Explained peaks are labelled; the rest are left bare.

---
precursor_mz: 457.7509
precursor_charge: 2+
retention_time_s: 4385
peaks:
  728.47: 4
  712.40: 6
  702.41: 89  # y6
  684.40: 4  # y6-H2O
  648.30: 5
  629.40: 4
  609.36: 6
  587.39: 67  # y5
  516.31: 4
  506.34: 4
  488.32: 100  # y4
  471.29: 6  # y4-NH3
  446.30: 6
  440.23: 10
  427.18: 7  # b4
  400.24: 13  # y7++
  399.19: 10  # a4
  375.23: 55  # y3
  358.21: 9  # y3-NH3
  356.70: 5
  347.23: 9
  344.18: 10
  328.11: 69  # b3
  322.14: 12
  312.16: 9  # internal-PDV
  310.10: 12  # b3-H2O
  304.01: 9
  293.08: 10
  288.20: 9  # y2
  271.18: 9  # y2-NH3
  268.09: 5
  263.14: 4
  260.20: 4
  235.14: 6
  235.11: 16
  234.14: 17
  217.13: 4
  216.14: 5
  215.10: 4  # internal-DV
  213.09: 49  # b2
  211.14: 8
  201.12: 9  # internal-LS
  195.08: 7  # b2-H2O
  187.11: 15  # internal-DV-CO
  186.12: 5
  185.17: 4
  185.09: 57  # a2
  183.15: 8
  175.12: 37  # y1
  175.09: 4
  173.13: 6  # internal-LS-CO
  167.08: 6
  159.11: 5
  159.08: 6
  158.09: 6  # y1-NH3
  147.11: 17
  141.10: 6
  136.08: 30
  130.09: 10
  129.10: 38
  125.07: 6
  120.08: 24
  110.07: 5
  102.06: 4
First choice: DPDVLSIR [confident, 99%]
Modified residues: none; Elemental formula: C39H67N11O14; Error: +0.4 ppm; Explained intensity: 65%; Cleavages seen: 7 of 7; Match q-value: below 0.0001; Precursor neutral mass: 913.487 Da; Order not fixed by the main ion series: none

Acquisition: Organism(s): Helicobacter cinaedi CCUG 18818 = ATCC BAA-847. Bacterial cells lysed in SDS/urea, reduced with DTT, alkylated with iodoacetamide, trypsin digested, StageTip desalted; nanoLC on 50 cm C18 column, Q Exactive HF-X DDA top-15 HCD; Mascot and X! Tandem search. The sample: strain: ATCC BAA-847. Digestion of the proteins employed trypsin.